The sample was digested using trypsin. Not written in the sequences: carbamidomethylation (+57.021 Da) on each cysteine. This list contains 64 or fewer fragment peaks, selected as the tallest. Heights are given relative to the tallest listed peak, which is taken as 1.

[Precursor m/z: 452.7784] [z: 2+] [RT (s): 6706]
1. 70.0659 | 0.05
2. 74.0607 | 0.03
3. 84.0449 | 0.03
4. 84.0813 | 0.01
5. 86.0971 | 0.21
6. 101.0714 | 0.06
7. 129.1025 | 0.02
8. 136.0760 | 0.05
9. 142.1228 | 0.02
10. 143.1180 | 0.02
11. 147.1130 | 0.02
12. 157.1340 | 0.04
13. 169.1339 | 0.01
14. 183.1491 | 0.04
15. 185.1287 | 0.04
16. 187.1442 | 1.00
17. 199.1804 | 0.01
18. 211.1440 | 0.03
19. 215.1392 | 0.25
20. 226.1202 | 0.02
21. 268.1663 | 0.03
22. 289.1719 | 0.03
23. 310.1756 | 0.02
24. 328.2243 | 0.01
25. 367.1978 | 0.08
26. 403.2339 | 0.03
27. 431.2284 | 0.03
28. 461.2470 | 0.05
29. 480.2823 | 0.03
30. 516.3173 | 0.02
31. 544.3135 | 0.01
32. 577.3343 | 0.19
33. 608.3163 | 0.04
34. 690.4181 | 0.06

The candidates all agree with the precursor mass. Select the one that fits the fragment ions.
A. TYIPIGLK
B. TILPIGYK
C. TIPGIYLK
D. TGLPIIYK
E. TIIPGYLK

Best fit: B
The counts of b and y ions that match are 1 for A, 9 for B, 3 for C, 2 for D and 7 for E.

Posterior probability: 0.99
Assigned peaks:
y1+	147.1130
y2+	310.1756
y3+	367.1978
y4+	480.2823
y5+	577.3343
y5++	289.1719
y6+	690.4181
b2+	215.1392
b3+	328.2243
y1-H2O+	129.1025
a1+	74.0607
a2+	187.1442
internal LP-CO	183.1491
internal LP	211.1440
internal PIG	268.1663
internal PIGY	431.2284
immonium P	70.0659
immonium K-NH3	84.0813
immonium L/I	86.0971
immonium Y	136.0760